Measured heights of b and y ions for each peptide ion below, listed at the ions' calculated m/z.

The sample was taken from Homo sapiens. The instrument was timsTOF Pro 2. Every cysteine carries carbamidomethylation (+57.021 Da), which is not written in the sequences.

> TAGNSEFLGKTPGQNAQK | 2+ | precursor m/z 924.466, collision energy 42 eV
460.251[55] y4
707.299[82] b7
742.384[57] y7
820.384[96] b8
843.432[51] y8
877.405[65] b9
1005.500[40] b10
1028.548[22] y10
1106.548[34] b11
1141.632[44] y11
1288.701[49] y12
1388.680[89] b14
1417.743[100] y13

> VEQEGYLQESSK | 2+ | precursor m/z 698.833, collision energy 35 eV
229.118[82] b2
357.177[84] b3
450.219[100] y4
486.219[47] b4
543.241[68] b5
578.278[47] y5
691.362[82] y6
706.304[46] b6
854.425[65] y7
911.447[60] y8
947.447[23] b8
1040.490[46] y9
1168.548[88] y10
1297.591[46] y11

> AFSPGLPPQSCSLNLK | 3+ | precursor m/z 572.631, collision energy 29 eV
219.113[17] b2
306.145[39] b3
367.697[44] y6^2
572.295[55] y10^2
573.303[55] b6
705.874[97] y13^2
749.390[100] y14^2
822.924[31] y15^2
1497.773[3] y14

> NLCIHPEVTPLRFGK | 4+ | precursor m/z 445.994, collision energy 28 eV
409.748[50] y7^2
507.304[35] y4
572.330[35] y10^2
620.388[60] y5
640.859[50] y11^2
717.441[100] y6
818.488[15] y7
917.557[26] y8
1046.599[35] y9
1143.652[16] y10

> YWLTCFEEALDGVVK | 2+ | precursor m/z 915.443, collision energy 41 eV
246.181[84] y2
345.250[93] y3
350.150[100] b2
402.271[74] y4
463.234[76] b3
517.298[61] y5
564.282[73] b4
630.382[87] y6
701.419[54] y7
724.312[32] b5
830.462[61] y8
871.381[67] b6
959.504[66] y9
1000.423[56] b7
1106.573[57] y10
1129.466[67] b8
1200.503[53] b9
1266.604[86] y11
1313.587[57] b10
1367.651[42] y12
1428.614[64] b11
1480.735[45] y13
1683.772[53] b14

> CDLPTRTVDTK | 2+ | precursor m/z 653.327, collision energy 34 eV
248.160[100] y2
276.065[71] b2
363.187[57] y3
719.405[44] y6
917.505[9] y8
943.467[33] b8
1030.589[21] y9
1058.494[82] b9
1159.541[55] b10

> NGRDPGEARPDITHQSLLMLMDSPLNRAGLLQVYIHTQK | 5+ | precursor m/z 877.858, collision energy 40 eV
443.200[49] b4
789.425[44] y6
877.507[76] y15^2
888.494[64] y7
926.034[59] y16^2
969.550[55] y17^2
1016.552[59] y8
1027.063[92] y18^2
1092.583[100] y19^2
1149.125[65] y20^2
1371.246[40] y24^2

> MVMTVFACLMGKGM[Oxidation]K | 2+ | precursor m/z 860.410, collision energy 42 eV
463.204[83] b4
536.286[97] y5
709.341[100] b6
780.378[64] b7
1011.478[25] y9
1158.547[49] y10
1257.615[49] y11
1358.663[25] y12
1426.671[19] b13
1489.703[19] y13

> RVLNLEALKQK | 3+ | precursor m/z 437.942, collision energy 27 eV
256.177[25] b2
275.171[26] y2
294.197[47] y5^2
358.719[40] y6^2
369.261[51] b3
403.266[41] y3
415.261[4] y7^2
472.282[34] y8^2
483.304[97] b4
516.350[30] y4
519.327[47] b9^2
583.356[16] b10^2
587.388[100] y5
596.388[76] b5
716.430[23] y6
725.430[71] b6
796.468[32] b7
829.514[30] y7
909.552[21] b8
1037.647[24] b9

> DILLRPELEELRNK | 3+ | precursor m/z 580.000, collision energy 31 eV
229.118[24] b2
261.156[21] y2
342.202[27] b3
451.259[37] y7^2
530.341[33] y4
611.388[9] b5
642.357[3] y10^2
659.383[16] y5
698.899[77] y11^2
739.422[23] b12^2
755.441[100] y12^2
788.426[21] y6
796.444[20] b13^2
811.983[23] y13^2
837.483[30] b7
901.510[17] y7
950.567[11] b8
1127.605[19] y9
1208.652[16] b10

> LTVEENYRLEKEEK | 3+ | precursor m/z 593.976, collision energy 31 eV
533.293[51] y4
604.817[79] y9^2
669.338[16] y10^2
686.336[89] b6
733.860[100] y11^2
752.886[88] b12^2
783.394[40] y12^2
817.407[47] b13^2
833.918[82] y13^2
1005.500[50] b8

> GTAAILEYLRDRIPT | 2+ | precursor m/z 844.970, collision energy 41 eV
301.151[100] b4
414.235[66] b5
486.303[56] y4
527.319[45] b6
932.509[59] b9
1088.610[44] b10
1203.637[45] b11